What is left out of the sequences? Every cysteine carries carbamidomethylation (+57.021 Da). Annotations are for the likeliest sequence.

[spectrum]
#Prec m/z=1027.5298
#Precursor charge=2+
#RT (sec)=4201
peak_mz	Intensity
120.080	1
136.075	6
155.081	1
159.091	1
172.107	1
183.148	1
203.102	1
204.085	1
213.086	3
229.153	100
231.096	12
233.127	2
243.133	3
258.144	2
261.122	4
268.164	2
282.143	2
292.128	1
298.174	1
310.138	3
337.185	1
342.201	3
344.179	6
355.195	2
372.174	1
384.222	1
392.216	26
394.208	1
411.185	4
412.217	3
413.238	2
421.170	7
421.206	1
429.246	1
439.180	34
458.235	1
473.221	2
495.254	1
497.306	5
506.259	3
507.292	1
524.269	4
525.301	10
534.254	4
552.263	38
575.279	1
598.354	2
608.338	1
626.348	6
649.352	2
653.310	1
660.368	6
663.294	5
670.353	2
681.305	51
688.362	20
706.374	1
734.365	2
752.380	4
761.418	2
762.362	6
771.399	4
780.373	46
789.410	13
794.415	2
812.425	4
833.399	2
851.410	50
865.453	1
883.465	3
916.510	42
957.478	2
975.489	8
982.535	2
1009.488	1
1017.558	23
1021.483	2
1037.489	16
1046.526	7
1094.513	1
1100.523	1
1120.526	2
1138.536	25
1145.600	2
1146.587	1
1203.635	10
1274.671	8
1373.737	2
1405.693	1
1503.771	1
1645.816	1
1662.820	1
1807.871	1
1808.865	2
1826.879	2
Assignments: 136.075 is Y immonium, 155.081 is internal PG, 159.091 is W immonium, 203.102 is internal TE-CO, 213.086 is internal TE-H2O, 229.153 is y2, 231.096 is internal TE, 233.127 is internal YP-CO, 243.133 is internal EL, 258.144 is internal GLS, 261.122 is internal YP, 268.164 is internal PGL, 282.143 is a3, 292.128 is b3-H2O, 310.138 is b3, 342.201 is internal LEV, 344.179 is internal TEL, 355.195 is internal PGLS, 372.174 is internal ELE, 392.216 is y3, 411.185 is a4, 412.217 is internal PGLSG, 413.238 is internal LEVA, 421.170 is b4-H2O, 421.206 is internal SGIY, 439.180 is b4, 458.235 is internal VAWT, 473.221 is internal TELE, 524.269 is a5, 525.301 is internal PGLSGI, 534.254 is b5-H2O, 552.263 is b5, 649.352 is y6, 653.310 is a6, 663.294 is b6-H2O, 681.305 is b6, 752.380 is a7, 762.362 is b7-H2O, 780.373 is b7, 833.399 is b8-H2O, 851.410 is b8, 916.510 is y9, 1009.488 is a9, 1017.558 is y10, 1037.489 is b9, 1120.526 is b10-H2O, 1138.536 is b10, 1203.635 is y11, 1274.671 is y12, 1373.737 is y13, 1405.693 is b13, 1645.816 is b16-NH3, 1662.820 is b16, 1807.871 is b17-H2O, 1808.865 is b17-NH3
Leading candidate: [-17.0265]-QPTELEVAWTPGLSGIYPL, probability 98%
PTMs: cyclisation to pyroglutamate on the N-terminus
Formula: C97H144N20O29
Calculated monoisotopic mass: 2053.0408 Da
Precursor error: +2.1 ppm
Bond coverage: 11 of 18
Species: Homo sapiens
Precursor neutral mass: 2053.045 Da
Order not shown by the fragments: Q1-T3, P11-L13, S14-I16, P18-L19

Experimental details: The sample was sourced from Homo sapiens. Sample details: material: urine. Precursor fragmentation: HCD.